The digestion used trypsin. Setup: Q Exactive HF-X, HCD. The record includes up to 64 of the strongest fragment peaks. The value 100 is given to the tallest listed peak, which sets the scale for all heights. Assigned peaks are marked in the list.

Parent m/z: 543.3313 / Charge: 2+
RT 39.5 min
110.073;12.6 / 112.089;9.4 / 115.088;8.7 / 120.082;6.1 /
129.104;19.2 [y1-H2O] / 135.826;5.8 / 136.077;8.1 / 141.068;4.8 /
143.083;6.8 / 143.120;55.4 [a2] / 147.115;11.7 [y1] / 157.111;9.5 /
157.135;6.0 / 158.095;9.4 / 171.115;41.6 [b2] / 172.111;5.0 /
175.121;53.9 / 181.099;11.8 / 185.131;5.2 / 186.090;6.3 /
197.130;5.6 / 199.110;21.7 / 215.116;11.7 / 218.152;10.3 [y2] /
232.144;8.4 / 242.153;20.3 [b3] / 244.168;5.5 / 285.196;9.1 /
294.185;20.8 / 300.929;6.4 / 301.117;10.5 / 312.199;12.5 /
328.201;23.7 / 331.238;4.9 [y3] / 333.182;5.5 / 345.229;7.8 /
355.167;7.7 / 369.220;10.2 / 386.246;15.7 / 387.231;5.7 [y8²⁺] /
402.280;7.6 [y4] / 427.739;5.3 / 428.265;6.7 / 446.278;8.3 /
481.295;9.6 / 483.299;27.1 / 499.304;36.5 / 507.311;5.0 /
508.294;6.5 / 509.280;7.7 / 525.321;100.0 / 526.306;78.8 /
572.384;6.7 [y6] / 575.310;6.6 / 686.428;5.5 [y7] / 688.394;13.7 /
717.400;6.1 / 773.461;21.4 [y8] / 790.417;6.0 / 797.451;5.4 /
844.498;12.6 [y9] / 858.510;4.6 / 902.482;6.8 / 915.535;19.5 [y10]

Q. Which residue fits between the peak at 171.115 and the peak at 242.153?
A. The interval measures 71.038 and matches alanine (A), residue mass 71.037.

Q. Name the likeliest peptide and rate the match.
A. GIAASNGIAIAK (confidence 90%)
Probable second peptide in the scan: ANDVIEIEGK/2 at m/z 544.29, with b2 186.090, b3 301.117, y3 333.182, y5 575.310, y6 688.394